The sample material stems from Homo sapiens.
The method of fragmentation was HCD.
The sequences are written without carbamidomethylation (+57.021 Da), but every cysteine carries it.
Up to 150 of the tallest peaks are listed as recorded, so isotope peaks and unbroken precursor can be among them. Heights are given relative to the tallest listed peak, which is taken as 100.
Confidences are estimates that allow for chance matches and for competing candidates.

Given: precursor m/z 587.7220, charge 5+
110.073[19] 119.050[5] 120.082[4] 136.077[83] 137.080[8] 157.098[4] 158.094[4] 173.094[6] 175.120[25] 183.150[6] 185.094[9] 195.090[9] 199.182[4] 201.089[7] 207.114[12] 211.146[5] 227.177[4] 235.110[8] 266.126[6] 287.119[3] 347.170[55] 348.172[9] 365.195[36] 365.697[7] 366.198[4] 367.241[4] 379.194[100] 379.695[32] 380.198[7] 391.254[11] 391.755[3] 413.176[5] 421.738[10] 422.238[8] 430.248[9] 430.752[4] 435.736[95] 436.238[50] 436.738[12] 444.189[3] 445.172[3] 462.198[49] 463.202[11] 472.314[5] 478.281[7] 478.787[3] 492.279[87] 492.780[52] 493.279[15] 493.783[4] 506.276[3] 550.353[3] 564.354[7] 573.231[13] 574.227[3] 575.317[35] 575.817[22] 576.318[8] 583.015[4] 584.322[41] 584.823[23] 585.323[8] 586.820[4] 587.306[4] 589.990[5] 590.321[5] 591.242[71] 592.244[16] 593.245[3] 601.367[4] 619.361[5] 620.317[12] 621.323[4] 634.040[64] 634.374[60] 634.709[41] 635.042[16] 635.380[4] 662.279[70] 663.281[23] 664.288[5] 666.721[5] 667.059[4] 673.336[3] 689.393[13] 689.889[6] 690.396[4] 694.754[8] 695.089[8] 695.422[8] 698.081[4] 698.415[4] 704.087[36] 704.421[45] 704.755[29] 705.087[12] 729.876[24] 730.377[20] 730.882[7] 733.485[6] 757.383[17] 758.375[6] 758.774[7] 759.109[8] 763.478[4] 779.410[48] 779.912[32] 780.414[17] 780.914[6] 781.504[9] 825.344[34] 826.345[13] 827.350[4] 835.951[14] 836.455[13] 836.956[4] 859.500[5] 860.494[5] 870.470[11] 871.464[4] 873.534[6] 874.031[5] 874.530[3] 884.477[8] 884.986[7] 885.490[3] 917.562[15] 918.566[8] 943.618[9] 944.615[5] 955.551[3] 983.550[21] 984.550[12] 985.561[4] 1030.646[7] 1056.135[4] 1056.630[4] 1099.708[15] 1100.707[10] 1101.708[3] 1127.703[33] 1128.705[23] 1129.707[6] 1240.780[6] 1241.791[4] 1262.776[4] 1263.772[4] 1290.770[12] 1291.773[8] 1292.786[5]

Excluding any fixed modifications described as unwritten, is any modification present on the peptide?
The answer is no.

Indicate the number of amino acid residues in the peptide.
28 amino acid residues.

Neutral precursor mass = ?
2933.574 Da [(m/z − 1.00728) × 5].

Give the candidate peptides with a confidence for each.
HGAVPTGHILPSPLVLRPGPIYAEDGDR 99%

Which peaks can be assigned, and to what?
110.073 → imm H
136.077 → imm Y
137.080 → imm Y isotope
157.098 → internal PS-CO
158.094 → y(1)-NH3
173.094 → internal AE-CO
175.120 → y(1)
183.150 → internal LP-CO
185.094 → internal PS
195.090 → b(2)
199.182 → internal IL-CO
201.089 → internal AE
207.114 → internal YA-CO
211.146 → internal LP
227.177 → internal IL
235.110 → internal YA
266.126 → b(3)
287.119 → y(5)-H2O^2
347.170 → y(3)
348.172 → y(3) isotope
365.195 → b(4)
366.198 → b(4) isotope
379.194 → b(8)^2
379.695 → b(8)^2 isotope
380.198 → b(8)^2 2nd isotope
413.176 → y(7)^2
435.736 → b(9)^2
436.238 → b(9)^2 isotope
436.738 → b(9)^2 2nd isotope
444.189 → y(4)-H2O
445.172 → y(4)-NH3
462.198 → y(4)
463.202 → y(4) isotope
492.279 → b(10)^2
492.780 → b(10)^2 isotope
493.279 → b(10)^2 2nd isotope
493.783 → b(10)^2 3rd isotope
506.276 → internal PTGHI
573.231 → y(5)-H2O
575.317 → b(12)-H2O^2
575.817 → b(12)-H2O^2 isotope
576.318 → b(12)-H2O^2 2nd isotope
584.322 → b(12)^2
584.823 → b(12)^2 isotope
585.323 → b(12)^2 2nd isotope
589.990 → y(16)^3
590.321 → y(16)^3 isotope
591.242 → y(5)
592.244 → y(5) isotope
593.245 → y(5) 2nd isotope
619.361 → internal PTGHIL
620.317 → b(7)
621.323 → b(7) isotope
634.040 → b(19)^3
634.374 → b(19)^3 isotope
634.709 → b(19)^3 2nd isotope
635.042 → b(19)^3 3rd isotope
662.279 → y(6)
663.281 → y(6) isotope
664.288 → y(6) 2nd isotope
673.336 → y(12)^2
689.393 → b(14)^2
689.889 → b(14)^2 isotope
690.396 → b(14)^2 2nd isotope
704.087 → b(21)^3
704.421 → b(21)^3 isotope
704.755 → b(21)^3 2nd isotope
705.087 → b(21)^3 3rd isotope
729.876 → y(13)^2
730.377 → y(13)^2 isotope
730.882 → y(13)^2 2nd isotope
757.383 → b(8)
779.410 → y(14)^2
779.912 → y(14)^2 isotope
780.414 → y(14)^2 2nd isotope
780.914 → y(14)^2 3rd isotope
825.344 → y(7)
826.345 → y(7) isotope
827.350 → y(7) 2nd isotope
835.951 → y(15)^2
836.455 → y(15)^2 isotope
836.956 → y(15)^2 2nd isotope
870.470 → b(9)
884.477 → y(16)^2
884.986 → y(16)^2 isotope
885.490 → y(16)^2 2nd isotope
955.551 → a(10)
983.550 → b(10)
984.550 → b(10) isotope
985.561 → b(10) 2nd isotope